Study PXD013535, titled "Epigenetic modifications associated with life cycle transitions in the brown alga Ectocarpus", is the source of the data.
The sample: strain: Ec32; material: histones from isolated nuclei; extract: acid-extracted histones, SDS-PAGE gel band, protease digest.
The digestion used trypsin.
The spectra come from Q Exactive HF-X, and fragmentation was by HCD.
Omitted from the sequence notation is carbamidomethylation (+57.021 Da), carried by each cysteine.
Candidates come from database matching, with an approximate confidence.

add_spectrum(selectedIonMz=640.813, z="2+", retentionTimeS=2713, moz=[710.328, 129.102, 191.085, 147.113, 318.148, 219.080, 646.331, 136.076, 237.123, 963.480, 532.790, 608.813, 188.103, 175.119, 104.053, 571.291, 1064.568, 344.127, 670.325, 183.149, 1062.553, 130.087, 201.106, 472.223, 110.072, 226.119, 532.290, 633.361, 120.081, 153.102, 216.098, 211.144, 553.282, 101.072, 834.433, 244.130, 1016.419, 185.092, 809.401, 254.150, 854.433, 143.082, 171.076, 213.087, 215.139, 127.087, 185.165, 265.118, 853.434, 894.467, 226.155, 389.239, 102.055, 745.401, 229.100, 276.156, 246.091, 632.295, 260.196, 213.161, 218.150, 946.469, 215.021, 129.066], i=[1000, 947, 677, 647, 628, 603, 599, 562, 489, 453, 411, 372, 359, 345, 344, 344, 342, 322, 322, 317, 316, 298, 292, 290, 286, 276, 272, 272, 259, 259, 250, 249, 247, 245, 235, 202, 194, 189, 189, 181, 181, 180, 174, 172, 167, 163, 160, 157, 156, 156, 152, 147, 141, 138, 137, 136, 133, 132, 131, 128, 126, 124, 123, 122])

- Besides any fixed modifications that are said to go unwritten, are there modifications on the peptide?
  Yes. Mods: oxidation on M1.

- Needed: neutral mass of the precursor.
  1279.611 Da, the result of (m/z minus 1.00728) times 2.

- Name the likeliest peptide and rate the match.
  {"M[Oxidation]AVENSPFLEK": 0.99}

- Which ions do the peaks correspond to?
  y1-H2O = 129.102, a2 = 191.085, y1 = 147.113, b3 = 318.148, b2 = 219.080, y8 = 963.480, parent-CH4SO^2 = 608.813, immonium M = 104.053, y9 = 1062.553, y1-NH3 = 130.087, y5 = 633.361, immonium F = 120.081, y7 = 834.433, b3-CH4SO = 254.150, y3 = 389.239, immonium E = 102.055, y2 = 276.156, parent-NH3^2 = 632.295

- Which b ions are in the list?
  b2 and b3.

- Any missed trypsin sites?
  No missed cleavages.

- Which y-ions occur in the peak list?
  y1, y2, y3, y5, y7, y8 and y9.